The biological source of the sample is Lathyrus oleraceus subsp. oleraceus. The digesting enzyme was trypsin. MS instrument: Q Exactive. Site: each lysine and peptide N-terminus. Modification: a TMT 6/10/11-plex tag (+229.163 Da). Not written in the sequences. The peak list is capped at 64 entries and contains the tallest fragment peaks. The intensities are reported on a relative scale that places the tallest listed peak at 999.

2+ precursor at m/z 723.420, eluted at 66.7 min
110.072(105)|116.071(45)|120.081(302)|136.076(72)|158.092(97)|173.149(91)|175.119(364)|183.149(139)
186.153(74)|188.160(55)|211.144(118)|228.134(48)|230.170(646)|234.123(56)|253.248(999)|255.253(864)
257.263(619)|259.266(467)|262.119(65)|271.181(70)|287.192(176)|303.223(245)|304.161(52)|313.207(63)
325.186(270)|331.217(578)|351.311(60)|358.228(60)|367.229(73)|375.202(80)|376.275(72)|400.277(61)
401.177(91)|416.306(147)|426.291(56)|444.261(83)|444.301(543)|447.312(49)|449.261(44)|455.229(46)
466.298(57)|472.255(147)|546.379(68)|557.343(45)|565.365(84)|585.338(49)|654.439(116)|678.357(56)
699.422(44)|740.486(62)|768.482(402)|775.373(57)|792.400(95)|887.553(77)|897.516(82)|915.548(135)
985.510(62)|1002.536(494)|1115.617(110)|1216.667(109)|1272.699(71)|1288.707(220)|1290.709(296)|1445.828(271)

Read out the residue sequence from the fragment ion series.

Precursor m/z 723.420, charge 2+, neutral mass 1444.825 Da.

From the C-terminus, the y series, with water plus one proton (19.018) as its origin:
y1 175.119: +156.101 = R
y2 304.161: +129.042 = E
y? 678.357: +374.196 = residues not identified by this step
y? 792.400: +114.043 = N
y? 1002.536: +210.136 = a gap that fits L/I + P (order open)
y? 1115.617: +113.081 = L/I
Beyond the last y ion, up to the whole peptide (MH+): 330.22 = T with the terminal +229.16

b series, N-terminal end first, starting from the mass of a proton (1.007):
b1 331.217: +330.210 = T with the terminal +229.16
b2 444.301: +113.084 = L/I
b4 654.439: +210.138 = a gap that fits L/I + P (order open)
b5 768.482: +114.043 = N
b6 915.548: +147.066 = F

b 915.548 plus y 304.161 differs from the neutral mass plus two protons by 227.13 = a gap that fits A + R, or L/I + N, or Q + V (order open)

Sequence with mass gaps: TL[gap 210.138]NF[gap 227.13]ER. L is written for L/I.

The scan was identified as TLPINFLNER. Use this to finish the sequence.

210.138 = PI (calculated 210.137)
227.13 = LN (calculated 227.127)
Whole peptide: calculated 1444.824 Da, measured 1444.825.

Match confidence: near certain, 99%
Annotated peaks:
* 175.12 = y1
* 304.16 = y2
* 678.36 = y5
* 792.40 = y6
* 1002.54 = y8
* 1115.62 = y9
* 331.22 = b1
* 444.30 = b2
* 654.44 = b4
* 768.48 = b5
* 915.55 = b6
* 158.09 = y1-17
* 401.18 = y3-17
* 775.37 = y6-17
* 985.51 = y8-17
* 426.29 = b2-18
* 303.22 = a1
* 416.31 = a2
* 740.49 = a5
* 887.55 = a6
* 1445.83 = p
* 325.19 = int. PIN
* 375.20 = int. INF
* 472.26 = int. PINF
* 585.34 = int. PINFL
* 120.08 = imm F
* 230.17 = intact tag